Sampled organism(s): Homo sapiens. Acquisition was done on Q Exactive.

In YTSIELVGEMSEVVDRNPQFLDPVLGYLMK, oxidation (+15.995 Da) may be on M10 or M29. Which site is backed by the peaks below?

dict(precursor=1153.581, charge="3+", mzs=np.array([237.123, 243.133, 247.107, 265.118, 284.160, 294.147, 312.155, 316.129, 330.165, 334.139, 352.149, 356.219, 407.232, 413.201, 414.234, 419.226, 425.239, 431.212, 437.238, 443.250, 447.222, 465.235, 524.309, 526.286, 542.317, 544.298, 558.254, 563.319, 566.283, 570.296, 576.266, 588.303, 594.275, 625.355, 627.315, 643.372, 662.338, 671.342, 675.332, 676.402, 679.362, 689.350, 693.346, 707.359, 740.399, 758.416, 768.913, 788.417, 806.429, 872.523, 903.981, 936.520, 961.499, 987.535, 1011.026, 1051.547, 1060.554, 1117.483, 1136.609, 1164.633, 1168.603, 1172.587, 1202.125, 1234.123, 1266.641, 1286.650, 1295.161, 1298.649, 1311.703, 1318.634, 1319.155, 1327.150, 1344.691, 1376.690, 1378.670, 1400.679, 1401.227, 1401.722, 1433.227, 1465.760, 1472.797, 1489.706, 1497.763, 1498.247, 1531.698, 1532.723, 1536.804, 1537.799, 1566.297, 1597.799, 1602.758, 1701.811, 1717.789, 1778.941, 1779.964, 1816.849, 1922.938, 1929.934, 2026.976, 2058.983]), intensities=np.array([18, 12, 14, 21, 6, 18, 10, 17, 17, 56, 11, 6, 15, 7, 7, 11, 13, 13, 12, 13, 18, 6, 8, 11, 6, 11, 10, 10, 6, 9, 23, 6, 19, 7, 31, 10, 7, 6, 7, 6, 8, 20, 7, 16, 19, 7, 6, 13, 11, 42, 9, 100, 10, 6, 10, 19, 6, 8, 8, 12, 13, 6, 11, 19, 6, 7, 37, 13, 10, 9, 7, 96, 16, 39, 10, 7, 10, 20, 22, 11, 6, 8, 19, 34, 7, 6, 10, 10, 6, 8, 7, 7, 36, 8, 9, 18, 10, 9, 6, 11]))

Supporting ion data: y_5 at 627.315, y_8 at 936.520 and y_9 at 1051.547. Fit: M29, not M10. The modification is on M29: YTSIELVGEMSEVVDRNPQFLDPVLGYLM(ox)K.

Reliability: 99%
Fragment matches: 237.123 is a_2, 243.133 is internal IE, 247.107 is b_2-H2O, 265.118 is b_2, 294.147 is y_2, 312.155 is internal DPV, 330.165 is internal SIE, 334.139 is b_3-H2O, 352.149 is b_3, 356.219 is internal IEL, 407.232 is y_3, 425.239 is internal LDPV, 431.212 is internal TSIE, 437.238 is a_4, 443.250 is internal SIEL, 447.222 is b_4-H2O, 465.235 is b_4, 526.286 is y_9(2+), 563.319 is y_5-CH4SO, 566.283 is a_5, 570.296 is y_4, 576.266 is b_5-H2O, 594.275 is b_5, 627.315 is y_5, 643.372 is internal PVLGYL, 676.402 is y_6-CH4SO, 679.362 is a_6, 689.350 is b_6-H2O, 707.359 is b_6, 740.399 is y_6, 768.913 is y_13(2+), 788.417 is b_7-H2O, 806.429 is b_7, 872.523 is y_8-CH4SO, 903.981 is y_15(2+), 936.520 is y_8, 961.499 is y_16(2+), 1011.026 is y_17(2+), 1051.547 is y_9, 1060.554 is y_18(2+), 1136.609 is y_20-CH4SO(2+), 1164.633 is y_10, 1168.603 is y_20(2+), 1202.125 is y_21-CH4SO(2+), 1234.123 is y_21(2+), 1266.641 is y_22-CH4SO(2+), 1295.161 is y_23-CH4SO(2+), 1298.649 is y_22(2+), 1311.703 is y_11, 1318.634 is y_23-NH3(2+), 1319.155 is y_23-NH3(2+) M+1, 1327.150 is y_23(2+), 1344.691 is y_24-CH4SO(2+), 1376.690 is y_24(2+), 1401.227 is y_25-CH4SO(2+), 1401.722 is y_25-CH4SO(2+) M+1, 1433.227 is y_25(2+), 1465.760 is y_26-CH4SO(2+), 1472.797 is y_13-CH4SO, 1497.763 is y_26(2+), 1498.247 is y_26(2+) M+1, 1536.804 is y_13, 1537.799 is y_13 M+1, 1597.799 is y_28(2+), 1922.938 is b_17